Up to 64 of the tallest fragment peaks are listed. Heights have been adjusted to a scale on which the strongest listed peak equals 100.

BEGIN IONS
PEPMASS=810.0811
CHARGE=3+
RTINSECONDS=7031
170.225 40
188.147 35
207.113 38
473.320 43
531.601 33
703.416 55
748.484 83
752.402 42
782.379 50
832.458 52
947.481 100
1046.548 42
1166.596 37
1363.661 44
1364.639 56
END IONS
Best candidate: SFKEFLLSLDDSVDETEAVKR - strong, 90%
Modified residues: none; Elemental formula: C107H170N26O38; Precursor mass error: +1.9 ppm; Intensity explained: 62%; Backbone bonds with an ion: 8 of 20; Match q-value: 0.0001; From protein: Serrate RNA effector molecule homolog (Srrt, Q99MR6); Taxon: Mus musculus
Peak annotations: {"207.113": "a(2)", "473.320": "y(4)", "703.416": "y(6)", "752.402": "b(6)", "782.379": "y(14)^2+", "832.458": "y(7)", "947.481": "y(8)", "1046.548": "y(9)", "1363.661": "y(12)"}

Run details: The sample was taken from Mus musculus. Peptides were produced with trypsin as the protease. The measurements used Orbitrap Exploris 480 as the mass spectrometer and HCD for fragmentation.